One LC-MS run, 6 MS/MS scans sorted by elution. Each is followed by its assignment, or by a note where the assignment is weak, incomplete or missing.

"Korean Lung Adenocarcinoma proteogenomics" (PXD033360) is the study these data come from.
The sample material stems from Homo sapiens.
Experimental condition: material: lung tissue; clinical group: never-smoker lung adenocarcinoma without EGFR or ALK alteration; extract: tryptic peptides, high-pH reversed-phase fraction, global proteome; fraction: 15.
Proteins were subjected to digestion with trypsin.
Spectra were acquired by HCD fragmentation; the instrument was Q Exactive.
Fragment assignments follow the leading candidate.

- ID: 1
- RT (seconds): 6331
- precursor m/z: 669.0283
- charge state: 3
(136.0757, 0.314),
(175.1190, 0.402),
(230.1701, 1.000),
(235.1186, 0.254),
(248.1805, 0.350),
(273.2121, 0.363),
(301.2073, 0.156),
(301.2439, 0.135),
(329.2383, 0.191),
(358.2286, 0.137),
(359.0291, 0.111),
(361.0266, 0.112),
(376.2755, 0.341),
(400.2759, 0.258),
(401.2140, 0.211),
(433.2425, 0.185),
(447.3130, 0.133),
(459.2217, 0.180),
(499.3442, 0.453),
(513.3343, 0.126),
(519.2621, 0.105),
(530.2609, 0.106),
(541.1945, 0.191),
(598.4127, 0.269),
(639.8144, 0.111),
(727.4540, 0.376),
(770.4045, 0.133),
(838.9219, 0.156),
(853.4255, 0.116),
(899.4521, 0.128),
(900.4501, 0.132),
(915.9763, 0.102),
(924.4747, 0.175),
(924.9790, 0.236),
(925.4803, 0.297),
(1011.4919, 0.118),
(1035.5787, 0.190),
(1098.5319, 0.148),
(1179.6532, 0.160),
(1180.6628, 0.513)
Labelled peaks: 175.1190 y1; 401.2140 y3; 639.8144 y11++; 838.9219 y15++; 329.2383 b1; 400.2759 b2; 499.3442 b3; 598.4127 b4; 727.4540 b5; 915.9763 b15++; 853.4255 y7-NH3; 1011.4919 y9-NH3; 1098.5319 y10-NH3; 301.2439 a1; 136.0757 imm(Y); 230.1701 intact tag
Ranking:
#1 [TMT6plex]-VAVVQ[Deamidated]YSGTGQQRPER (confidence 90%)
Chemical formula: C83[13C]4H142N25[15N]O28; Explained intensity: 48%; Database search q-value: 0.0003; Neutral mass: 2004.063 Da

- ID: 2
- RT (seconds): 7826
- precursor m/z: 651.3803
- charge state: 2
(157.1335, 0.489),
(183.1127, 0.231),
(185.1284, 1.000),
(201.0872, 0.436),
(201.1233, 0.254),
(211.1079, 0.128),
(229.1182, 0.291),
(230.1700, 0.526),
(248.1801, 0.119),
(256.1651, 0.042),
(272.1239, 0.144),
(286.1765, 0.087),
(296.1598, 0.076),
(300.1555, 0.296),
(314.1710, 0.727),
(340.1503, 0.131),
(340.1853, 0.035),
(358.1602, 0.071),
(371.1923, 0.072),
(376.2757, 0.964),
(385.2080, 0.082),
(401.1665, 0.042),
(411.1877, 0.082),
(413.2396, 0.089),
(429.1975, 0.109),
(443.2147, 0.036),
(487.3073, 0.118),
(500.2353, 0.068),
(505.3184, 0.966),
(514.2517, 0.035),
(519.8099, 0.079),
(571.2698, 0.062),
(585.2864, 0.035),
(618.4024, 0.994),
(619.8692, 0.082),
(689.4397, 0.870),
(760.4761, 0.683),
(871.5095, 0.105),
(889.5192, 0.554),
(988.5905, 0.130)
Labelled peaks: 376.2757 y1; 505.3184 y2; 618.4024 y3; 689.4397 y4; 760.4761 y5; 889.5192 y6; 988.5905 y7; 185.1284 b2; 314.1710 b3; 413.2396 b4; 487.3073 y2-H2O; 871.5095 y6-H2O; 296.1598 b3-H2O; 157.1335 a2; 286.1765 a3; 201.0872 int AE; 201.1233 int EV-CO; 211.1079 int EV-H2O; 229.1182 int EV; 256.1651 int AAL; 272.1239 int EAA; 300.1555 int AEV; 340.1503 int EVE-H2O; 358.1602 int EVE; 371.1923 int VEAA; 385.2080 int EAAL; 429.1975 int AEVE; 230.1700 intact tag
Ranking:
#1 LAEVEAALEK[TMT6plex] (confidence 99%)
Chemical formula: C55[13C]4H101N12[15N]O19; Explained intensity: 92%; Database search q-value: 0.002; Neutral mass: 1300.746 Da

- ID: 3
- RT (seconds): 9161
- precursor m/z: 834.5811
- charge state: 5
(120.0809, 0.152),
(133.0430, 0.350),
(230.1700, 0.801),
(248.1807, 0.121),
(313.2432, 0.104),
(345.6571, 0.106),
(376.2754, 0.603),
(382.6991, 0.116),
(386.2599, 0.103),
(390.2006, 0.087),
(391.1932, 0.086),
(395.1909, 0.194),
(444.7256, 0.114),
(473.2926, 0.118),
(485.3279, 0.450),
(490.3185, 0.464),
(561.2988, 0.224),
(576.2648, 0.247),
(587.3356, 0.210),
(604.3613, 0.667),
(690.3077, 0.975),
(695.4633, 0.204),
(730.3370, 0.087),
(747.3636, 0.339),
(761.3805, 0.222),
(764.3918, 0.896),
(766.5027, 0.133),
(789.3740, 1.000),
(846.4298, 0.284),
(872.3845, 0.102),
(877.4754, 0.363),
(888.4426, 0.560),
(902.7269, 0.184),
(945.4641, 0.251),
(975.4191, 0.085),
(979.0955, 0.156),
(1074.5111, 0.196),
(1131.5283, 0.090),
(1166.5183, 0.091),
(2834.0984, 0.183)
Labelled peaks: 376.2754 y1; 490.3185 y2; 604.3613 y3; 764.3918 y4; 382.6991 y4++; 877.4754 y5; 979.0955 y22+++; 390.2006 b1; 576.2648 b3; 690.3077 b4; 789.3740 b5; 888.4426 b6; 945.4641 b7; 1074.5111 b8; 1131.5283 b9; 473.2926 y2-NH3; 587.3356 y3-NH3; 747.3636 y4-NH3; 761.3805 a5; 120.0809 imm(F); 133.0430 imm(C(cam)); 230.1700 intact tag
Ranking:
#1 [TMT6plex]-C[Carbamidomethyl]GENVVGEGTGC[Carbamidomethyl]TAM[Oxidation]DQVFHVDC[Carbamidomethyl]FTC[Carbamidomethyl]IIC[Carbamidomethyl]NNK[TMT6plex] as its M+2 isotope (confidence 85%)
Chemical formula: C166[13C]8H274N46[15N]2O58S6; Explained intensity: 76%; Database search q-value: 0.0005; Neutral mass: 4167.869 Da (M+2 peak)

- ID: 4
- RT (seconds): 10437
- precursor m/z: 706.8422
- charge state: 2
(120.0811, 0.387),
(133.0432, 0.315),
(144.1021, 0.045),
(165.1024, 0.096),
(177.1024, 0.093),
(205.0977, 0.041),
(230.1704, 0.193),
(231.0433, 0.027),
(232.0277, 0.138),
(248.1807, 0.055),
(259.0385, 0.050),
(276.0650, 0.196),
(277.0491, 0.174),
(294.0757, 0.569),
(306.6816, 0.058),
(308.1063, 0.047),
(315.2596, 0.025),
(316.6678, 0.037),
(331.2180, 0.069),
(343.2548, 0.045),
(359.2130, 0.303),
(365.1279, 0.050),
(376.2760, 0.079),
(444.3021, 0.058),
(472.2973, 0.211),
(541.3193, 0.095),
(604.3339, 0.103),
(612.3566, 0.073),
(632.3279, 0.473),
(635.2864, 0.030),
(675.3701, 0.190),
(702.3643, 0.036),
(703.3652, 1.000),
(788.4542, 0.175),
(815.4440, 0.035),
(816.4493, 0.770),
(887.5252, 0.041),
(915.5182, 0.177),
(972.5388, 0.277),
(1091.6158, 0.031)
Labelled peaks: 294.0757 y2; 359.2130 b1; 472.2973 b2; 632.3279 b3; 703.3652 b4; 816.4493 b5; 915.5182 b6; 972.5388 b7; 276.0650 y2-H2O; 331.2180 a1; 444.3021 a2; 604.3339 a3; 675.3701 a4; 788.4542 a5; 887.5252 a6; 177.1024 int GF-CO; 205.0977 int GF; 308.1063 int FC[Carbamidomethyl]; 365.1279 int GFC[Carbamidomethyl]; 120.0811 imm(F); 133.0432 imm(C(cam)); 230.1704 intact tag
Ranking:
#1 [TMT6plex]-EIC[Carbamidomethyl]ALVGFC[Carbamidomethyl]D (confidence 99%)
Chemical formula: C58[13C]4H98N13[15N]O19S2; Explained intensity: 84%; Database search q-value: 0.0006; Neutral mass: 1411.670 Da; Peptide ends: one end was not made by the enzyme

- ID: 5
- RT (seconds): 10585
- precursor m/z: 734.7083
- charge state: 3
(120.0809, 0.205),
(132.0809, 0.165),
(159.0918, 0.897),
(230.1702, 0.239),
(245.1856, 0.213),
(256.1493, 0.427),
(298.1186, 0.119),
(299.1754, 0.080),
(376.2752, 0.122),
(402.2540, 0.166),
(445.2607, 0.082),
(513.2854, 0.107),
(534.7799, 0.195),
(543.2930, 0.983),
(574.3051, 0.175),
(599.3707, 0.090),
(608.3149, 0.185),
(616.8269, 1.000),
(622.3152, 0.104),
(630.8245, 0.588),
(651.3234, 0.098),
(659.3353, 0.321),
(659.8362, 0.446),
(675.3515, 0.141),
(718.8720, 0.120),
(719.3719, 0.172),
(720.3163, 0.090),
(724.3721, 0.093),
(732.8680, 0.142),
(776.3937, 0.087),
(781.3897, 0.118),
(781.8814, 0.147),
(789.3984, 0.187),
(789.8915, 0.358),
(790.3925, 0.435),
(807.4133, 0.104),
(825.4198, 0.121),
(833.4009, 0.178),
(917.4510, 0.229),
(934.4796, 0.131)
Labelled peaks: 245.1856 y2; 445.2607 b2; 574.3051 b3; 675.3515 b4; 789.3984 b5; 917.4510 b6; 120.0809 imm(F); 159.0918 imm(W); 230.1702 intact tag
Ranking:
#1 [TMT6plex]-SQETNQM[Oxidation]LFGFNWQLL as its M+1 isotope (confidence 50%)
Neutral mass: 2201.103 Da (M+1 peak)

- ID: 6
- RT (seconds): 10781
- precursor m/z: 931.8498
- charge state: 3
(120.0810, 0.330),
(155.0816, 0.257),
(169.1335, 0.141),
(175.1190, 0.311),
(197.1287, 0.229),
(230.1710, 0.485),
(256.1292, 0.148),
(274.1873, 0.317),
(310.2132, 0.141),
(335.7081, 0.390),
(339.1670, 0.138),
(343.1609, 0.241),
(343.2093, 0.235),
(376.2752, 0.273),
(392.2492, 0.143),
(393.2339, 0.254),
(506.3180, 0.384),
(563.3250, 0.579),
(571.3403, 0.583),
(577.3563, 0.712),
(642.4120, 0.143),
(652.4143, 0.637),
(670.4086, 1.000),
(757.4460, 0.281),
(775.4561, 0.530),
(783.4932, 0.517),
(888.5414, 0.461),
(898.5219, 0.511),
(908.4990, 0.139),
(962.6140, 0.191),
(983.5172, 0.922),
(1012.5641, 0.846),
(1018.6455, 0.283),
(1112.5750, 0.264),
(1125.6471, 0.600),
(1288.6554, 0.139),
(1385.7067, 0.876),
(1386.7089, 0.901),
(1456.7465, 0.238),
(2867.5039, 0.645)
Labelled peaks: 175.1190 y1; 274.1873 y2; 983.5172 y8; 1288.6554 y11; 1385.7067 y12; 1456.7465 y13; 571.3403 b3; 670.4086 b4; 783.4932 b5; 898.5219 b6; 1012.5641 b7; 1125.6471 b8; 1112.5750 y9-H2O; 642.4120 a4; 155.0816 int PG; 256.1292 int PGT; 339.1670 int E[Dehydrated]VQ; 343.1609 int IDN; 120.0810 imm(F); 230.1710 intact tag; 1386.7089 y12 isotope
Ranking:
#1 [TMT6plex]-INNVIDNLIVAPGTFE[Dehydrated]VQIEEVR (confidence 30%)
#2 [TMT6plex]-INNVIDNLIVAPGTFEVQIE[Dehydrated]EVR (confidence 30%)
#3 [TMT6plex]-INNVIDNLIVAPGTFEVQIEE[Dehydrated]VR (confidence 30%)
Neutral mass: 2792.528 Da